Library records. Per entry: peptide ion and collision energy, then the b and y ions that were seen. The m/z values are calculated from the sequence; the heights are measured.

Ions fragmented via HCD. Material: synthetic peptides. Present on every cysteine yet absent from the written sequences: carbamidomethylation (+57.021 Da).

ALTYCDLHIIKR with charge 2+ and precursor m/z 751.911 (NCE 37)
175.119, 71 "y1"
185.128, 82 "b2"
286.176, 35 "b3"
303.214, 28 "y2"
390.266, 7 "y6(2+)"
416.298, 41 "y3"
447.780, 3 "y7(2+)"
527.795, 29 "y8(2+)"
529.382, 49 "y4"
609.327, 26 "y9(2+)"
659.850, 22 "y10(2+)"
664.855, 4 "b11(2+)"
666.441, 62 "y5"
779.525, 79 "y6"
894.552, 55 "y7"
974.440, 6 "b8"
1054.583, 100 "y8"
1200.608, 6 "b10"
1217.646, 50 "y9"
1318.694, 42 "y10"

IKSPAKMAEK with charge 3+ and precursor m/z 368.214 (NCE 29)
147.113, 68 "y1"
242.186, 18 "b2"
276.155, 10 "y2"
347.193, 32 "y3"
387.713, 100 "y7(2+)"
431.229, 82 "y8(2+)"
478.233, 60 "y4"
495.276, 54 "y9(2+)"
606.328, 25 "y5"
677.365, 45 "y6"
774.418, 92 "y7"
861.450, 43 "y8"

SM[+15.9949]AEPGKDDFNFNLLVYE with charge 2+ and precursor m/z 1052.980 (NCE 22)
235.075, 4 "b2"
306.112, 2 "b3"
311.124, 18 "y2"
410.192, 10 "y3"
435.154, 31 "b4"
523.276, 9 "y4"
636.360, 3 "y5"
678.282, 1 "b12(2+)"
735.304, 9 "b13(2+)"
750.403, 3 "y6"
791.846, 44 "b14(2+)"
832.351, 1 "b8"
835.907, 3 "y14(2+)"
848.388, 67 "b15(2+)"
897.922, 100 "b16(2+)"
935.947, 1 "y16(2+)"
979.454, 24 "b17(2+)"
1011.515, 1 "y8"
1094.446, 1 "b10"
1208.489, 1 "b11"
1355.557, 3 "b12"
1469.600, 2 "b13"
1582.684, 5 "b14"
1670.806, 4 "y14"
1695.768, 4 "b15"

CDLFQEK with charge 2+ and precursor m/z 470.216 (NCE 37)
147.113, 50 "y1"
276.065, 100 "b2"
276.155, 28 "y2"
389.149, 50 "b3"
404.214, 22 "y3"
536.217, 2 "b4"
551.282, 50 "y4"
664.366, 19 "y5"
779.393, 16 "y6"

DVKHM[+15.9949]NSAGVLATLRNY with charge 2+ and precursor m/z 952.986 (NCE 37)
215.103, 5 "b2"
296.124, 7 "y2"
343.198, 7 "b3"
452.225, 12 "y3"
480.257, 18 "b4"
565.309, 23 "y4"
627.292, 8 "b5"
666.357, 29 "y5"
737.394, 51 "y6"
781.891, 28 "y14(2+)"
805.428, 7 "b15(2+)"
845.938, 9 "y15(2+)"
850.478, 59 "y7"
949.547, 19 "y8"
1006.568, 80 "y9"
1077.605, 63 "y10"
1164.637, 63 "y11"
1278.680, 100 "y12"
1425.715, 8 "y13"

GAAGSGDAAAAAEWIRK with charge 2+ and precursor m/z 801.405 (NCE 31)
129.066, 18 "b2"
147.113, 6 "y1"
200.103, 16 "b3"
257.124, 14 "b4"
303.214, 22 "y2"
344.156, 12 "b5"
401.178, 3 "b6"
416.298, 14 "y3"
472.769, 3 "y8(2+)"
508.288, 4 "y9(2+)"
516.205, 10 "b7"
543.806, 9 "y10(2+)"
587.242, 9 "b8"
602.377, 33 "y4"
629.831, 12 "y12(2+)"
658.279, 10 "b9"
673.347, 13 "y13(2+)"
701.857, 30 "y14(2+)"
729.316, 6 "b10"
731.420, 27 "y5"
737.376, 36 "y15(2+)"
772.894, 3 "y16(2+)"
800.353, 4 "b11"
802.457, 55 "y6"
871.390, 2 "b12"
873.494, 74 "y7"
944.531, 100 "y8"
1000.433, 2 "b13"
1015.568, 84 "y9"
1086.605, 58 "y10"
1201.632, 23 "y11"
1258.654, 51 "y12"
1345.686, 23 "y13"
1402.707, 22 "y14"
1455.698, 1 "b16"
1473.745, 6 "y15"

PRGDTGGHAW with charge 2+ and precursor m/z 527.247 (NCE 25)
205.097, 1 "y1"
254.161, 1 "b2"
276.134, 3 "y2"
389.683, 15 "b8(2+)"
413.193, 1 "y3"
425.202, 19 "b9(2+)"
426.210, 1 "b4"
470.215, 1 "y4"
478.720, 1 "y9(2+)"
527.236, 100 "y5"
628.284, 1 "y6"
641.300, 2 "b7"
778.359, 4 "b8"
800.332, 1 "y8"
849.396, 1 "b9"

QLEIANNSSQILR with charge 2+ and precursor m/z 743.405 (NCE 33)
175.119, 21 "y1"
242.150, 34 "b2"
288.203, 13 "y2"
371.193, 40 "b3"
401.287, 9 "y3"
484.277, 4 "b4"
529.346, 6 "y4"
555.314, 2 "b5"
558.312, 1 "y10(2+)"
616.378, 14 "y5"
669.357, 1 "b6"
703.410, 22 "y6"
783.400, 2 "b7"
817.453, 26 "y7"
931.496, 59 "y8"
1002.533, 100 "y9"
1115.617, 41 "y10"
1244.659, 52 "y11"
1357.743, 4 "y12"

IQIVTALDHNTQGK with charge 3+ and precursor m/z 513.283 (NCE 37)
147.113, 11 "y1"
204.134, 35 "y2"
242.150, 100 "b2"
332.193, 8 "y3"
342.675, 15 "y6(2+)"
355.234, 7 "b3"
400.188, 10 "y7(2+)"
433.241, 19 "y4"
456.730, 23 "y8(2+)"
492.249, 29 "y9(2+)"
496.282, 2 "b9(2+)"
542.773, 56 "y10(2+)"
547.283, 32 "y5"
592.307, 22 "y11(2+)"
648.849, 6 "y12(2+)"
684.342, 45 "y6"
696.367, 1 "b13(2+)"
712.878, 1 "y13(2+)"
799.369, 42 "y7"
912.453, 27 "y8"
983.490, 27 "y9"
1084.538, 41 "y10"
1183.607, 11 "y11"
1296.691, 1 "y12"

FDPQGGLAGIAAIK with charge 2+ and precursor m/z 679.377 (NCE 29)
147.113, 5 "y1"
260.197, 3 "y2"
263.103, 4 "b2"
331.234, 3 "y3"
402.271, 4 "y4"
488.214, 1 "b4"
499.803, 3 "y11(2+)"
545.235, 1 "b5"
548.330, 100 "y12(2+)"
572.377, 6 "y6"
602.257, 1 "b6"
605.843, 3 "y13(2+)"
643.414, 8 "y7"
715.341, 1 "b7"
756.498, 2 "y8"
813.519, 5 "y9"
870.541, 32 "y10"
998.599, 6 "y11"
1095.652, 8 "y12"